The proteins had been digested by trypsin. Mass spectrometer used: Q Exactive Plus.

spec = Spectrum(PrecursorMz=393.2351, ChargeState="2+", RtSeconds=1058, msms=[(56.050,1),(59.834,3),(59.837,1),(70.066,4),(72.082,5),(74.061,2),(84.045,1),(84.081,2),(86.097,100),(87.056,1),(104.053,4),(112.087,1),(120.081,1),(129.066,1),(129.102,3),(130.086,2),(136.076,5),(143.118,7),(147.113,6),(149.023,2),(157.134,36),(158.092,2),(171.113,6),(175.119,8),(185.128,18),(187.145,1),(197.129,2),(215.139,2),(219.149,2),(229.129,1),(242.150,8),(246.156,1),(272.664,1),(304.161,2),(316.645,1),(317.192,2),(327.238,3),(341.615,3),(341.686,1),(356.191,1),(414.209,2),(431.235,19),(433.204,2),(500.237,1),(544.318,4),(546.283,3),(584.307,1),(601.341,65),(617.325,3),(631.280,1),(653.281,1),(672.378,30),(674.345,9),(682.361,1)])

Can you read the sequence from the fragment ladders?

The precursor at m/z 393.2351 with charge 2+ has a neutral mass of 784.456 Da.

The y-ion series, read from the C-terminus, with a start of 19.018 (water plus a proton):
y1 175.119: +156.101 = R
y2 246.156: +71.037 = A
y3 317.192: +71.036 = A
y4 431.235: +114.043 = N
y5 544.318: +113.083 = L/I
y6 601.341: +57.023 = G
y7 672.378: +71.037 = A
Subtracting the last y ion from MH+: 113.08 = L/I

b series, read from the N-terminus, beginning at a proton (1.007):
b2 185.128: +184.121 = a gap that could be A + L/I
b3 242.150: +57.022 = G

Sequence matched: LAGINAAR (theoretical mass 784.456 Da). Caveat: nothing in these steps tells L from I.

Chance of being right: 0.99
Peak annotations:
immonium L/I: 86.097
immonium N: 87.056
immonium R-NH3: 112.087
int. AG: 129.066
int. GI-CO: 143.118
a2: 157.134
y1-NH3: 158.092
int. GI: 171.113
y1: 175.119
b2: 185.128
y2-NH3: 229.129
b3: 242.150
y2: 246.156
y5^2: 272.664
y3: 317.192
int. AGIN: 356.191
y4-NH3: 414.209
y4: 431.235
y5: 544.318
y6: 601.341
y7: 672.378